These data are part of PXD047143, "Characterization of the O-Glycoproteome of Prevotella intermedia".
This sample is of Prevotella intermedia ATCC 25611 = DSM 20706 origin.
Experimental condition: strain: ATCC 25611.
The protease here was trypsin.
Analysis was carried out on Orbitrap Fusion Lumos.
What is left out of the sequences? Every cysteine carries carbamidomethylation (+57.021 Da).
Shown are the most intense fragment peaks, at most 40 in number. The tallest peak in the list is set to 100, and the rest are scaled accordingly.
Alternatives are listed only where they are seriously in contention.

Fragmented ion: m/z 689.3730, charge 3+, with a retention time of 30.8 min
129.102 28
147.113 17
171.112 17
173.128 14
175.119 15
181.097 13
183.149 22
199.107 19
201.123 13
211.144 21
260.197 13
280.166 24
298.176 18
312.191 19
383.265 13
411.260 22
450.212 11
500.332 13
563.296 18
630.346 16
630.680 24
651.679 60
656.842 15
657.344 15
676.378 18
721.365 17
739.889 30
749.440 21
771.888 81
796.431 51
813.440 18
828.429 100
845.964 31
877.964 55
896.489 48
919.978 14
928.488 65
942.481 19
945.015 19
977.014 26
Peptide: LPTVLTENQKEHLLQM[+15.9949]R
Estimated probability: 99%
Calculated mass: 2065.0990 Da; Intensity explained: 90%; Bonds covered: 13 of 16; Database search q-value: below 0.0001; Stretches of unproven order: N8-K10, Q15-M16
Fragment matches:
- internal PT-CO, 171.112
- internal TV-CO, 173.128
- y1, 175.119
- internal PT-H2O, 181.097
- a2, 183.149
- internal PT, 199.107
- internal TV, 201.123
- b2, 211.144
- internal PTV-H2O, 280.166
- internal PTV, 298.176
- b3, 312.191
- a4, 383.265
- b4, 411.260
- y3, 450.212
- y4, 563.296
- y16³⁺, 651.679
- y10²⁺, 656.842
- y10²⁺ iso1, 657.344
- y5, 676.378
- y11²⁺, 721.365
- y12-CH4SO²⁺, 739.889
- y6-CH4SO, 749.440
- y12²⁺, 771.888
- y13-CH4SO²⁺, 796.431
- y6, 813.440
- y13²⁺, 828.429
- y14-CH4SO²⁺, 845.964
- y14²⁺, 877.964
- y15-CH4SO²⁺, 896.489
- y15-NH3²⁺, 919.978
- y15²⁺, 928.488
- y7, 942.481
- y16-CH4SO²⁺, 945.015
- y16²⁺, 977.014